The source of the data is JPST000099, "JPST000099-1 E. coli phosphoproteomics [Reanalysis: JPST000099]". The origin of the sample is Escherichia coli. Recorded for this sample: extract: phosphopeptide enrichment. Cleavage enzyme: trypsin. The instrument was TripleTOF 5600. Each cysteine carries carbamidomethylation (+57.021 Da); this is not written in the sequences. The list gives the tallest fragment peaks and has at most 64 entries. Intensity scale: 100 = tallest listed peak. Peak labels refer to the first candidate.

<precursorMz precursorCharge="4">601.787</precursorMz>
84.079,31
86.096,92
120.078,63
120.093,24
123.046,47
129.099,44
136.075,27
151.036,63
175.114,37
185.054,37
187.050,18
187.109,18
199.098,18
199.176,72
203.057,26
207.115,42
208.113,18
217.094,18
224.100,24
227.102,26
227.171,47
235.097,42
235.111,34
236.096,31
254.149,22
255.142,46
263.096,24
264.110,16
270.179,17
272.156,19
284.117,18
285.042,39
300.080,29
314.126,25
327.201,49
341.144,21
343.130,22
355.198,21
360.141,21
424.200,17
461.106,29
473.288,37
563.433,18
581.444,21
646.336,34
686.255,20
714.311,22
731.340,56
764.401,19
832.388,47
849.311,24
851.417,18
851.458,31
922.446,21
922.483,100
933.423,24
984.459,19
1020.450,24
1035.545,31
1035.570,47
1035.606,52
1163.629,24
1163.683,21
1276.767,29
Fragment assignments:
- 832.39: y7
- 933.42: y8 +T
- 1020.45: y9 +S
- 922.45: y18^2
- 731.34: b7
- 255.14: y2-NH3
- 714.31: b7-NH3
- 235.11: a2
- 86.10: imm(L/I)
Peptide call: DFNPSGIILSGGPESTTEENSPR, 60%
Precursor neutral mass: 2403.119 Da